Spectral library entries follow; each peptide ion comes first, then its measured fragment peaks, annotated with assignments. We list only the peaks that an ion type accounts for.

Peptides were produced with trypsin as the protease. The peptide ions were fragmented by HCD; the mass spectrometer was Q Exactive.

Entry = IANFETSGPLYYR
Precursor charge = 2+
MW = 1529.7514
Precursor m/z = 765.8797
m/z, Rel. Int., Annotation
102.055, 7, imm. E
120.080, 50, imm. F
136.075, 32, imm. Y
157.133, 48, a2
175.118, 28, y1
183.149, 7, int PL-CO
185.128, 61, b2
186.086, 27, int AN
211.143, 5, int PL
234.123, 58, int NF-CO
249.122, 7, int FE-CO
262.117, 31, int NF
268.165, 5, int GPL
277.118, 16, int FE
299.170, 51, b3
333.155, 13, int ANF
338.181, 36, y2
374.204, 5, int PLY
391.159, 17, int NFE
418.241, 14, a4
446.238, 5, b4
462.197, 5, int ANFE
484.218, 6, y3-NH3
501.245, 22, y3
558.248, 5, b5-NH3
711.380, 28, y5
751.371, 5, y6-NH3
768.401, 60, y6
855.432, 64, y7
956.479, 100, y8
1067.507, 12, y9-H2O
1085.524, 57, y9
1232.587, 20, y10
Assignment confidence: confident, 99%